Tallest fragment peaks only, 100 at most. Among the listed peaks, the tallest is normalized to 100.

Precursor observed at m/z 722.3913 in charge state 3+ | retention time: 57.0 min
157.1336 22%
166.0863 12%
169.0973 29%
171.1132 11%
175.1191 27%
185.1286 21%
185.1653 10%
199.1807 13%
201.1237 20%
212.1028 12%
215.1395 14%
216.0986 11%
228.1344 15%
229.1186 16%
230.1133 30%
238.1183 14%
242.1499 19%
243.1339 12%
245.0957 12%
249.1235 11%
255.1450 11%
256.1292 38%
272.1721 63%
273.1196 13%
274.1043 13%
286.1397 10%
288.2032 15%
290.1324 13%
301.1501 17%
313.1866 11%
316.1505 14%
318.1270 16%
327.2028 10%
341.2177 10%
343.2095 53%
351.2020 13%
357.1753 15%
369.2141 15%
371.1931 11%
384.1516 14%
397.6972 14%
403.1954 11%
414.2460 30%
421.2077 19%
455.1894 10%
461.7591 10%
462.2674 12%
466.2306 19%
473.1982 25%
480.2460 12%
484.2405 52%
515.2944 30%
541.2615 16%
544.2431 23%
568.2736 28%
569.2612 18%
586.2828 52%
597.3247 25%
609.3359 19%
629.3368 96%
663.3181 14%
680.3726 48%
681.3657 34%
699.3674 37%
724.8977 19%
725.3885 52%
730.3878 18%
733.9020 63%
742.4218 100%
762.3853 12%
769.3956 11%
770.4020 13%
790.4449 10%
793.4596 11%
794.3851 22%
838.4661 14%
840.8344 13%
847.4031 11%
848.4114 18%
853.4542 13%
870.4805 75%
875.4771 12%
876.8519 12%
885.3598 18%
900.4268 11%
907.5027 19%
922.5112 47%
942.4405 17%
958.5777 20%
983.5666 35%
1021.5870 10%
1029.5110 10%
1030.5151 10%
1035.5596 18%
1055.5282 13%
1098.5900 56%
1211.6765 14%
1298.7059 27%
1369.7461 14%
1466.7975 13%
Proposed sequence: GDTQALIPASLDLQLNTAAPR
Confidence in the match: near certain, 99%
Lower-ranked matches: none close
Mods: none
Molecular formula: C93H157N27O32
Matched intensity: 64%
Backbone bonds with an ion: 17 of 20
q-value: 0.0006
Species: Cupriavidus necator
Specificity: one end was not made by the enzyme
Labelled peaks: 157.1336 -> int AL-CO; 169.0973 -> int PA; 175.1191 -> y1+; 185.1286 -> int AL; 201.1237 -> int SL; 212.1028 -> int TQ-H2O; 216.0986 -> int NT; 228.1344 -> int LN; 229.1186 -> int LD; 230.1133 -> int TQ; 238.1183 -> int PAS-H2O; 242.1499 -> int LQ; 255.1450 -> y2-NH3+; 256.1292 -> int PAS; 272.1721 -> y2+; 274.1043 -> b3+; 301.1501 -> int TQA; 313.1866 -> int QAL; 316.1505 -> int SLD; 343.2095 -> y3+; 357.1753 -> int DLQ; 369.2141 -> int IPAS; 384.1516 -> b4-H2O+; 414.2460 -> y4+; 455.1894 -> b5-H2O+; 473.1982 -> b5+; 484.2405 -> int PASLD; 515.2944 -> y5+; 568.2736 -> b6-H2O+; 569.2612 -> b6-NH3+; 586.2828 -> b6+; 597.3247 -> int PASLDL; 629.3368 -> y6+; 699.3674 -> b7+; 724.8977 -> y14-H2O++; 725.3885 -> y7-NH3+; 733.9020 -> y14++; 742.4218 -> y7+; 790.4449 -> y15++; 838.4661 -> y16-NH3++; 853.4542 -> y8-NH3+; 870.4805 -> y8+; 983.5666 -> y9+; 1098.5900 -> y10+; 1211.6765 -> y11+; 1298.7059 -> y12+; 1369.7461 -> y13+; 1466.7975 -> y14+

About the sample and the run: Derived from Cupriavidus necator H16. Bead-beating lysis in urea/TEAB, DTT reduction, chloroacetamide alkylation, Lys-C and trypsin digestion, SPE cleanup; nanoLC C18 (50 cm) 90 min gradient on Q Exactive HF, data-dependent top-8 acquisition, label-free. Recorded for this sample: strain: H16 (DSM 428); genome: GCA_000009285.2; material: whole cells; setting: chemostat steady state; medium: minimal medium, ammonium limitation (fructose carbon source); dilution rate: 0.20 per hour. Cleavage enzyme: trypsin. Spectra were recorded on Q Exactive HF using HCD fragmentation.